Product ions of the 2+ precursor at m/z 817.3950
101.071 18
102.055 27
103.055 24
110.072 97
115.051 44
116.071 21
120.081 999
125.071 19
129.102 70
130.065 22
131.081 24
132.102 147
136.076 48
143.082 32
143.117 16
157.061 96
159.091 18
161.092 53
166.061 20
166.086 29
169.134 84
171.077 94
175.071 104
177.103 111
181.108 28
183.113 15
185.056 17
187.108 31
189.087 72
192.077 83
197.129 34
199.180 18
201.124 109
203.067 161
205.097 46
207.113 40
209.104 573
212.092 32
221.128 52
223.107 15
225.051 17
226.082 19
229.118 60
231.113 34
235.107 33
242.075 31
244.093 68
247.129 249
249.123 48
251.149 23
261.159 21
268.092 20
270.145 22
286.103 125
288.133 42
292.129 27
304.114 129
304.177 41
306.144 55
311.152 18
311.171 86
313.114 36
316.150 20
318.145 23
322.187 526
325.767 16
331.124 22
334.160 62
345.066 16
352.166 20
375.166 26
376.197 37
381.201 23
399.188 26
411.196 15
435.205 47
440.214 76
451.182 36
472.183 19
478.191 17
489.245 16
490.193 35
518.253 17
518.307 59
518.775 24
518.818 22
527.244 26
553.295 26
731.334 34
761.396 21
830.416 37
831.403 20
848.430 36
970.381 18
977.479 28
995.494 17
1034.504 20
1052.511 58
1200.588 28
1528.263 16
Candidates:
  AHLPVNESFGFTSDL | 0.99
Error: -1.8 ppm | Bonds covered: 11 of 14 | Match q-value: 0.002 | Peptide ends: one end was not made by the enzyme
Fragment ions: y1+ (132.10), y2+ (247.13), y3+ (334.16), y4+ (435.21), b2+ (209.10), b3+ (322.19), b5+ (518.31), b7+ (761.40), b7++ (381.20), b8+ (848.43), b9+ (995.49), b10+ (1052.51), y2-H2O+ (229.12), y3-H2O+ (316.15), b3-H2O+ (304.18), b8-H2O+ (830.42), b8-NH3+ (831.40), b9-H2O+ (977.48), b9-H2O++ (489.25), b10-H2O+ (1034.50), b10-NH3++ (518.25), a2+ (181.11), internal-TS-CO (161.09), internal-PV-CO (169.13), internal-TS-H2O (171.08), internal-SD-CO (175.07), internal-FG-CO (177.10), internal-SD-H2O (185.06), internal-TS (189.09), internal-PV (197.13), internal-SD (203.07), internal-FG (205.10), internal-SF-CO (207.11), internal-FT-CO (221.13), internal-NE-H2O (226.08), internal-FT-H2O (231.11), internal-SF (235.11), internal-NE (244.09), internal-FT (249.12), internal-HL (251.15), internal-TSD-H2O (286.10), internal-GFT-H2O (288.13), internal-SFG (292.13), internal-TSD (304.11), internal-GFT (306.14), internal-PVN (311.17), internal-NES-H2O (313.11), internal-NES (331.12), internal-FGF (352.17), internal-PVNE (440.21), internal-FTSD (451.18), internal-NESF (478.19), internal-PVNES (527.24), imm(E) (102.06), imm(H) (110.07), imm(F) (120.08)

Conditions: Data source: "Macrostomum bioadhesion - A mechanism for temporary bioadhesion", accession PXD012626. This one is from Macrostomum lignano. Digestion enzyme: trypsin. MS instrument: Q Exactive | fragmentation: HCD.